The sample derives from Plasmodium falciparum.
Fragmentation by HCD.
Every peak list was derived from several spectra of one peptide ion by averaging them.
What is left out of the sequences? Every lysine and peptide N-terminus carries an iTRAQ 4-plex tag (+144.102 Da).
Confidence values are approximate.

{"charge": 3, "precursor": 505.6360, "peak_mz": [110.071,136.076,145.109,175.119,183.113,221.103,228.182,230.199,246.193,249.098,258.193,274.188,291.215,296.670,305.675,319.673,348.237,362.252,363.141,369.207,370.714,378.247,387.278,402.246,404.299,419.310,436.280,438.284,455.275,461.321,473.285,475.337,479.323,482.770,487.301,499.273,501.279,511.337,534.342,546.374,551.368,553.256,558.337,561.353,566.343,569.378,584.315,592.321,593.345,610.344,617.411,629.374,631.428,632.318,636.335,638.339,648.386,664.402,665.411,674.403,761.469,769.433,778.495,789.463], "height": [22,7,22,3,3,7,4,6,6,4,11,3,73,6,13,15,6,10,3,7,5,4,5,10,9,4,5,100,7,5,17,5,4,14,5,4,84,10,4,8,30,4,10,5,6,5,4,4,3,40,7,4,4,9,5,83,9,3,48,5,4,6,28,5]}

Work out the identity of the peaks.
291.22 -> y1 +K | 438.28 -> y2 +F | 551.37 -> y3 +I | 665.41 -> y4 +N | 778.50 -> y5 +L | 258.19 -> b1 +I | 501.28 -> b3 +NE | 638.34 -> b4 +H | 319.67 -> b4^2+ | 369.21 -> b5^2+ +V | 482.77 -> b7^2+ +LN | 274.19 -> y1-NH3 | 534.34 -> y3-NH3 | 648.39 -> y4-NH3 | 761.47 -> y5-NH3 | 230.20 -> a1 | 473.29 -> a3 | 610.34 -> a4 | 110.07 -> imm(H) | 145.11 -> cleaved tag

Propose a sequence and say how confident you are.
INEHVLNIFK
Confidence in the match: 0.99
Also possible: none